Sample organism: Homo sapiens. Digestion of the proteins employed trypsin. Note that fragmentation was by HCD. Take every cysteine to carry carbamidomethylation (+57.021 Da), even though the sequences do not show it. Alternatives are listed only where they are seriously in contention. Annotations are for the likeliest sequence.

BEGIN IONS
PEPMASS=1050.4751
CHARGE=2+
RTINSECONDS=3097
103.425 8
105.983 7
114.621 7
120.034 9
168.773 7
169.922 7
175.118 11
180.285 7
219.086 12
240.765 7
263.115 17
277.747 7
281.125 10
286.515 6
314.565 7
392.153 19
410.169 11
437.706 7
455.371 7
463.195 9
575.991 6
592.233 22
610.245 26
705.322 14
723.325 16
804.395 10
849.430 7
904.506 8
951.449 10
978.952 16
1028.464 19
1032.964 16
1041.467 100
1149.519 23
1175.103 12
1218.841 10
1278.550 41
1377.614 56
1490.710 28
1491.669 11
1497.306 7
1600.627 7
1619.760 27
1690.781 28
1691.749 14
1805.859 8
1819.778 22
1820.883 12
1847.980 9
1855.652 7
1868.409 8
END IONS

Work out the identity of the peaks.
y1+ +R (175.118), y9+ (1149.519), y10+ +E (1278.550), y11+ +V (1377.614), y12+ +I (1490.710), y13+ +E (1619.760), y14+ +A (1690.781), y16++ +HE (978.952), b2+ +(ac)-TH (281.125), b3+ +E (410.169), b5+ +AE (610.245), b6+ +I (723.325), b8+ +VE (951.449), b2-H2O+ (263.115), b3-H2O+ (392.153), b4-H2O+ (463.195), b5-H2O+ (592.233), b6-H2O+ (705.322), b7-H2O+ (804.395), parent-H2O++ (1041.467)

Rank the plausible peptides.
- (ac)-THEAEIVEGENHTYCIR - almost certain

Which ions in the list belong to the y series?
y1, y9, y10, y11, y12, y13, y14 and y16.

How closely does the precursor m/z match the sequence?
The calculated m/z comes out at 1050.4762, for an error of -1.0 ppm.

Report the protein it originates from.
Filamin-A (FLNA, P21333), residues 2185 to 2201.

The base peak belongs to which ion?
m/z 1041.467 = parent-H2O++; the whole peptide after loss of water.